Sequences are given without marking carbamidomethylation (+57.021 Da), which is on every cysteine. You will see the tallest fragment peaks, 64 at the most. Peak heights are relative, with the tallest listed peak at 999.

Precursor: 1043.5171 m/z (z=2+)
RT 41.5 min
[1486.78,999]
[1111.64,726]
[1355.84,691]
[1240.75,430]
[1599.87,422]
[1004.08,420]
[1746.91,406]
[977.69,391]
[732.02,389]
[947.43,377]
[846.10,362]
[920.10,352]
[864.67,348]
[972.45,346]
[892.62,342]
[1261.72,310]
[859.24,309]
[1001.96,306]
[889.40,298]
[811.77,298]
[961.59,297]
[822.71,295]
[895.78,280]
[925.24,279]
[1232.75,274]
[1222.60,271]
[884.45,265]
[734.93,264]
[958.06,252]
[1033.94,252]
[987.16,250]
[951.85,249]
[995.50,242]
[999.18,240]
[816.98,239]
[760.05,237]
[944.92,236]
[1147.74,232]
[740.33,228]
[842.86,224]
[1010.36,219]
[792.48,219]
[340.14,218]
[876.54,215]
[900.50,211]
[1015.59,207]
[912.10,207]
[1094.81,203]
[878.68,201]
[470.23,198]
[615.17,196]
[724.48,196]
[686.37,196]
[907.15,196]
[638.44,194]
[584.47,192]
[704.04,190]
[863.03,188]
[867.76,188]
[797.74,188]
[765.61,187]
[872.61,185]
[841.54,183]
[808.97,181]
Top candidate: NPGAFLMDEPLANLDAELR
Certainty: strong, 90%
Alternatives: none
Modified residues: none; Elemental formula: C91H144N24O30S; Theoretical neutral mass: 2085.0201 Da; Bond coverage: 6 of 18; Neutral mass: 2085.020 Da; Order taken from the database: N1-A4, P10-R19
Marked peaks: b4 = 340.14; b5-NH3 = 470.23; y13-H2O^2+ = 734.93; y8-NH3 = 884.45; y18-H2O^2+ = 977.69; y10 = 1111.64; y11 = 1240.75; y12 = 1355.84; y13 = 1486.78; y14 = 1599.87; y15 = 1746.91

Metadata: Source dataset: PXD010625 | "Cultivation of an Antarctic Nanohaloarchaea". Conditions of this sample: run type: fraction series; organism: Candidatus Nanohaloarchaeum antarcticus with Halorubrum lacusprofundi (enrichment co-culture); material: cells (whole cell protein extract); extract: SDS-PAGE gel slice, in-gel trypsin digest; fraction: gel slice 52-95 kDa. The proteins underwent trypsin digestion. Instrument = Orbitrap Fusion Lumos. Fragments were measured at unit resolution, so match them within 0.5 m/z.